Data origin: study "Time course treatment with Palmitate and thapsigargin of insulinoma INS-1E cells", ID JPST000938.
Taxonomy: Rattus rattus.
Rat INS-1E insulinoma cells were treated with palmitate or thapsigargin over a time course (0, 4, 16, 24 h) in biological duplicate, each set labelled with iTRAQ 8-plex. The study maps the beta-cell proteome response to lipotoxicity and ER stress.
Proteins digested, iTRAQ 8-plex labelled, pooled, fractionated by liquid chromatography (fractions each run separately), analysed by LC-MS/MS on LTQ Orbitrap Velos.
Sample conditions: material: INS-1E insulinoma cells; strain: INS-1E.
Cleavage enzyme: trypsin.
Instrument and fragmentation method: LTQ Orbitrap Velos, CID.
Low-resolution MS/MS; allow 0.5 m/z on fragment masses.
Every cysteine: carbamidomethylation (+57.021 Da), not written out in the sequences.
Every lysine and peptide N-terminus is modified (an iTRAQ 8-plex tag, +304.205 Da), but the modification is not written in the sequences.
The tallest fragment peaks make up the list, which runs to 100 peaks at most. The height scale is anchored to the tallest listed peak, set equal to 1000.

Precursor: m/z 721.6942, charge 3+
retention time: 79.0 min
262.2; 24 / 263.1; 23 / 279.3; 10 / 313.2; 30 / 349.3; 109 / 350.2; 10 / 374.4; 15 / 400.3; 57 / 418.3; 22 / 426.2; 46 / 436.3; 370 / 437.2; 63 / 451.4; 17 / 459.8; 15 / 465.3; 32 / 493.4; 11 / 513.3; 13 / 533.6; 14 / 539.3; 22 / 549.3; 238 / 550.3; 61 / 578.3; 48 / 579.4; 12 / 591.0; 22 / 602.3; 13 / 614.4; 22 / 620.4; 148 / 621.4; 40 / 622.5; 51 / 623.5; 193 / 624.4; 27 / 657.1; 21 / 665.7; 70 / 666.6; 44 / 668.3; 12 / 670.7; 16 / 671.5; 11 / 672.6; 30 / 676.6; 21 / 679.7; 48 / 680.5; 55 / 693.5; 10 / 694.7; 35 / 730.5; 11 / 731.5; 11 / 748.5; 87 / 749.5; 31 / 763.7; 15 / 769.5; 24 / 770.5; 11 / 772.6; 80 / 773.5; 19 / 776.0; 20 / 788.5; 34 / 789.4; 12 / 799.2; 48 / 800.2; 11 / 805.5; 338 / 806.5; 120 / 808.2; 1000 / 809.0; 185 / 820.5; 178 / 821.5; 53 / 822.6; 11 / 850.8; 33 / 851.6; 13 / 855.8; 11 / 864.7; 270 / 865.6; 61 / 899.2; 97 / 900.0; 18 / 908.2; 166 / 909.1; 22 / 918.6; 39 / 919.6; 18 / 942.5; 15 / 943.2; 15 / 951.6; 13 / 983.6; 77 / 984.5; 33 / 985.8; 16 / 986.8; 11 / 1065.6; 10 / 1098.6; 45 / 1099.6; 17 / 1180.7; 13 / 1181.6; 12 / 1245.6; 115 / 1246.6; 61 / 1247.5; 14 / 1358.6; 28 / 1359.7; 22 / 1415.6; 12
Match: CLEIYDM[Oxidation]IGQAISSSR (near certain)
Monoisotopic mass: 2162.0654 Da | Error: -2.2 ppm | Share of listed intensity explained: 74% | Bonds covered: 13 of 15 | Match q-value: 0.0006 | Observed mass: 2162.061 Da
Peak annotations:
- b11^2+, 808.2
- y4, 436.3
- y8, 805.5
- b12^2+, 864.7
- y5, 549.3
- b7^2+, 623.5
- b4, 820.5
- b13^2+, 908.2
- y6, 620.4
- y8 isotope, 806.5
- b7, 1245.6
- y3, 349.3
- b13-H2O^2+, 899.2
- y7, 748.5
- b10^2+, 772.6
- b5, 983.6
- b7 isotope, 1246.6
- y5 isotope, 550.3
- b4 isotope, 821.5
- b2, 578.3
- b6, 1098.6
- y6 isotope, 621.4
- y9, 918.6
- b5 isotope, 984.5
- b1, 465.3
- y7 isotope, 749.5
- y12^2+, 672.6
- b8, 1358.6
- y2, 262.2
- b8 isotope, 1359.7
- y11^2+, 591.0
- y4-H2O, 418.3
- y9 isotope, 919.6
- b6 isotope, 1099.6
- b2 isotope, 579.4
- y3 isotope, 350.2
- y10, 1065.6